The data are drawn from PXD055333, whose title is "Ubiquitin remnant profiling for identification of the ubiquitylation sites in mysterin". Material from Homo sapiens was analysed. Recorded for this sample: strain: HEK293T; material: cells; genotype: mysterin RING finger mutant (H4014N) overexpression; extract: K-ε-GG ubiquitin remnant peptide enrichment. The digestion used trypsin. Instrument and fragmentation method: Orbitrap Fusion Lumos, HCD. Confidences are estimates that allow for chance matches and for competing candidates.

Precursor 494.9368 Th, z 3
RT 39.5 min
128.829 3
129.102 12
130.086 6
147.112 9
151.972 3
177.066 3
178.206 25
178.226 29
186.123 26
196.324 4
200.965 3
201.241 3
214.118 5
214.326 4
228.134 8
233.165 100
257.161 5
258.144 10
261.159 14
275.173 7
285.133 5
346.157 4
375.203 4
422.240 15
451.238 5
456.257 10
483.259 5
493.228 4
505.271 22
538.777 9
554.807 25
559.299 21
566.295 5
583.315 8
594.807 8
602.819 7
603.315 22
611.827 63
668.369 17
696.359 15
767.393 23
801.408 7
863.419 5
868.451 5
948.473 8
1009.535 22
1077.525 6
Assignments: 233.165 is a2 | 611.827 is y9^2 | 186.123 is internal NV-28 | 554.807 is y8^2 | 767.393 is y6 | 603.315 is y9-17^2 | 1009.535 is y7 | 505.271 is y7^2 | 559.299 is y4 | 668.369 is y10^2 | 696.359 is y5 | 422.240 is y3 | 261.159 is b2 | 129.102 is y1-18 | 456.257 is b4-18 | 258.144 is y2-17 | 147.112 is y1 | 228.134 is internal IN | 275.173 is y2 | 130.086 is y1-17 | 214.118 is internal NV | 285.133 is internal HF | 257.161 is y2-18 | 375.203 is b3 | 493.228 is internal AHHF
Hits:
1. FINVK[GG]AHHFQK (confidence 0.99)
Molecular formula: C69H103N21O16; Intensity explained: 75%; Source protein: E3 ubiquitin-protein ligase RNF213 (RNF213, Q63HN8); Position in protein: 3198-3208; Taxon: Homo sapiens